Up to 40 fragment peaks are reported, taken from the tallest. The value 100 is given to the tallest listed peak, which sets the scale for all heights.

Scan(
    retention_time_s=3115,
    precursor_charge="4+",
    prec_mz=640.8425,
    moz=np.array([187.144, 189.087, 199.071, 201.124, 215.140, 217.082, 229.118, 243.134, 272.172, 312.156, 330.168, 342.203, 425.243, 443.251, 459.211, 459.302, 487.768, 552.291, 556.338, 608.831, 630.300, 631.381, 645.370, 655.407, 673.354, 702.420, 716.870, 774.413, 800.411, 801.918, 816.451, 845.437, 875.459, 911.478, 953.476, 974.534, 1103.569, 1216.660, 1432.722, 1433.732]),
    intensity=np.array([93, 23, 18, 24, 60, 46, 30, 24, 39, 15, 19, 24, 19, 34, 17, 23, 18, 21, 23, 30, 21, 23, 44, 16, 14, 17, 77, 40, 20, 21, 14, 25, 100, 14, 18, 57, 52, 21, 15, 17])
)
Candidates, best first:
1. TLIDLVSESGISELEVTEGEGKVR (confidence 0.98)
Chemical formula: C109H186N28O42
Monoisotopic mass: 2559.3279 Da
Precursor error: +5.1 ppm
Matched intensity: 88%
Cleavages seen: 15 of 23
Matched peaks: y4 at 459.30, y6 at 645.37, y7 at 774.41, y8 at 875.46, y9 at 974.53, y9^2+ at 487.77, y10 at 1103.57, y10^2+ at 552.29, y11 at 1216.66, y11^2+ at 608.83, y12^2+ at 673.35, y13 at 1432.72, y13^2+ at 716.87, y15^2+ at 801.92, y16^2+ at 845.44, y18^2+ at 953.48, b2 at 215.14, b4 at 443.25, b5 at 556.34, b6 at 655.41, b4-18 at 425.24, a2 at 187.14, internal SE-28 at 189.09, internal SE-18 at 199.07, internal IS at 201.12, internal SE at 217.08, internal ID at 229.12, internal EL at 243.13, internal ISE-18 at 312.16, internal ISE at 330.17, internal LID at 342.20, internal SELE at 459.21, y13 M+1 at 1433.73

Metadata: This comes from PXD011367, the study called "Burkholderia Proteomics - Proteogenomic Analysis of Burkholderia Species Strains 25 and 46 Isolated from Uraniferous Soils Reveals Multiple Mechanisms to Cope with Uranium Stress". Organism: Burkholderia sp. H5.7(2011). Recorded for this sample: strain: SRS-46; genome: SAMN08567954; material: cells; treatment: uranyl nitrate; dose: 1000 µM uranium; time: 1 day; medium: 4 M medium with 0.04% yeast extract. The peptides come from proteins digested with trypsin. Run on Q Exactive.